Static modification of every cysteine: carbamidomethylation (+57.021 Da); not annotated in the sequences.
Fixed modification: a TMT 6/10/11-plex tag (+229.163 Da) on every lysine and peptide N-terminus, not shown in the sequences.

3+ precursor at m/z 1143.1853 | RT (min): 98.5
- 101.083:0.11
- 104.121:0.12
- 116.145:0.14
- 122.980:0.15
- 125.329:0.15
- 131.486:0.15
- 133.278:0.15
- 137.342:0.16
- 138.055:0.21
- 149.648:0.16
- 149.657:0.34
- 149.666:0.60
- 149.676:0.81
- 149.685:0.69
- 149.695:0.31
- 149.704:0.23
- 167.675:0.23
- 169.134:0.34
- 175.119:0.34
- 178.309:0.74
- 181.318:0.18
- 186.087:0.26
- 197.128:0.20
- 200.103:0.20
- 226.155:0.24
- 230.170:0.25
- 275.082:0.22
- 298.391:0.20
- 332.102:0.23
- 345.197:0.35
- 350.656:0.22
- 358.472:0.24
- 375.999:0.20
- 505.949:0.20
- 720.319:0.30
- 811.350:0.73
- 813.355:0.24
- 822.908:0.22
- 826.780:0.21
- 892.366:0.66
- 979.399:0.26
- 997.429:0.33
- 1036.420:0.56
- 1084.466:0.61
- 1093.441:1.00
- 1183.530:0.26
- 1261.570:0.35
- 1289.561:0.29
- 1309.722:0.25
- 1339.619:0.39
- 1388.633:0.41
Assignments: 175.119 (y1+ +R); 811.350 (y7+); 997.429 (y8+ +W); 1084.466 (y9+ +S); 1183.530 (y10+ +V); 1339.619 (y12+ +GV); 345.197 (b1+ +D); 720.319 (b4+ +SCQ); 892.366 (b6+ +GD); 979.399 (b7+ +S); 1036.420 (b8+ +G); 1093.441 (b9+ +G); 1289.561 (b11+ +PV); 1388.633 (b12+ +V); 1261.570 (a11+); 332.102 (internal CNG); 230.170 (tag ion)
Sequence: DSCQGDSGGPVVCNGQLQGVVSWGYGCAQR
Chance of being right: 0.90
Also possible: -
Matched intensity: 45%
Backbone bonds with an ion: 14 of 29
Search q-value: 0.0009
Taxon: Mus musculus

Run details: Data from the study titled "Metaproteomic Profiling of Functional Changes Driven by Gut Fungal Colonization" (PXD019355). Source organism: Mus musculus. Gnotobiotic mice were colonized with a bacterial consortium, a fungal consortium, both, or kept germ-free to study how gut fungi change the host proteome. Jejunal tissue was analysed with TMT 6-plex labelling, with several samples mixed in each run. Conditions of this sample: material: jejunal tissue. The enzyme used for digestion was trypsin. Acquisition: HCD on Orbitrap Fusion Lumos.